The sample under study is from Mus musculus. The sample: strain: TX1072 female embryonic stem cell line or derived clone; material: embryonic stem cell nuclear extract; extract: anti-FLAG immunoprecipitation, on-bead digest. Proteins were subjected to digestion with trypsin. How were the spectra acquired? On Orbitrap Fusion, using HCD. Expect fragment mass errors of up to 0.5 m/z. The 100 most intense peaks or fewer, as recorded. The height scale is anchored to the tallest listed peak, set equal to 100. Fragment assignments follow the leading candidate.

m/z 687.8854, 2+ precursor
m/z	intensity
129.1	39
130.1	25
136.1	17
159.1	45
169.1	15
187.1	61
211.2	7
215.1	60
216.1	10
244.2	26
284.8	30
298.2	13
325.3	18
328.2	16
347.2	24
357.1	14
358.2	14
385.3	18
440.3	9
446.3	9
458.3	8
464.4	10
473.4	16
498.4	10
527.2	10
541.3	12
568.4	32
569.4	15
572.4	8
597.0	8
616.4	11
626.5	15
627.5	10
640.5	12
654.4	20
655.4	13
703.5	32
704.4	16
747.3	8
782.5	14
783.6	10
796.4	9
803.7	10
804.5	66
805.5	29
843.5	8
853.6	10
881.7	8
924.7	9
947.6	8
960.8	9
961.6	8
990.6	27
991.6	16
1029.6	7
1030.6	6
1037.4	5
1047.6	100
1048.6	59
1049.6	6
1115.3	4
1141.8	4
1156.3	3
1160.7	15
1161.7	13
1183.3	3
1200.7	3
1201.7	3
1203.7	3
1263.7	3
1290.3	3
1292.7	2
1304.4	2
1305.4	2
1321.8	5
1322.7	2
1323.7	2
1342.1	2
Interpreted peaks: 347.2 = y3, 446.3 = y4, 616.4 = y6, 703.5 = y7, 804.5 = y8, 990.6 = y9, 1047.6 = y10, 1160.7 = y11, 215.1 = b2, 328.2 = b3, 385.3 = b4, 129.1 = y1-H2O, 541.3 = y5-H2O, 1029.6 = y10-H2O, 654.4 = b6-H2O, 187.1 = a2, 1200.7 = a12, 159.1 = immonium W, 704.4 = y7 M+1, 805.5 = y8 M+1, 991.6 = y9 M+1, 1048.6 = y10 M+1, 1161.7 = y11 M+1
Candidate: DVIGWTSGLVSIK
Assignment confidence: near certain
Modifications: none
Chemical formula: C63H103N15O19
Calculated mass: 1373.7555 Da
Precursor error: +0.6 ppm
Matched intensity: 57%
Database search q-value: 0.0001
Source protein: Signal-induced proliferation-associated 1-like protein 2 (Sipa1l2, Q80TE4)
Position in protein: 900-912
Order taken from the database: D1-V2, G8-L9, S11-K13